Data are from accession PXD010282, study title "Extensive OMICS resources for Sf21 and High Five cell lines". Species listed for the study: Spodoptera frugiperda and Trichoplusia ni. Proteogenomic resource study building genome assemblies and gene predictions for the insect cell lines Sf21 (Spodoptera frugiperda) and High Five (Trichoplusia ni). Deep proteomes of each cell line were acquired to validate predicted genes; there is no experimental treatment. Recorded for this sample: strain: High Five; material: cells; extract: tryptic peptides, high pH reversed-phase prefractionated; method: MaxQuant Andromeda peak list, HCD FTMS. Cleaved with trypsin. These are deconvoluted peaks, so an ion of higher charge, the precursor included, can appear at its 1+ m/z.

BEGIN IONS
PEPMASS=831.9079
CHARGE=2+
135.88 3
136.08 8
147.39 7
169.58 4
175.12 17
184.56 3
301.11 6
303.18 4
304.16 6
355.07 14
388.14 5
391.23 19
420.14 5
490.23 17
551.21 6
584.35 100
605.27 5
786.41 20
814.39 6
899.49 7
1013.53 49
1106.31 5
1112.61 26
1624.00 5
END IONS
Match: YSDNAVNLSDPAIQR
Estimated probability: 0.99
Share of listed intensity explained: 72% | Cleavages seen: 7 of 14 | From protein: Uncharacterized protein LOC113501666 (LOC113501666, A0A7E5WDB2) | Organism: Trichoplusia ni | Observed mass: 1661.801 Da | Order not shown by the fragments: Y1-A5, S9-D10, P11-I13
Ion assignments:
175.12,y1 +R
303.18,y2 +Q
584.35,y5 +PAI
786.41,y7 +SD
899.49,y8 +L
1013.53,y9 +N
1112.61,y10 +V
551.21,b5
301.11,internal-DNA
388.14,internal-SDNA
136.08,immonium Y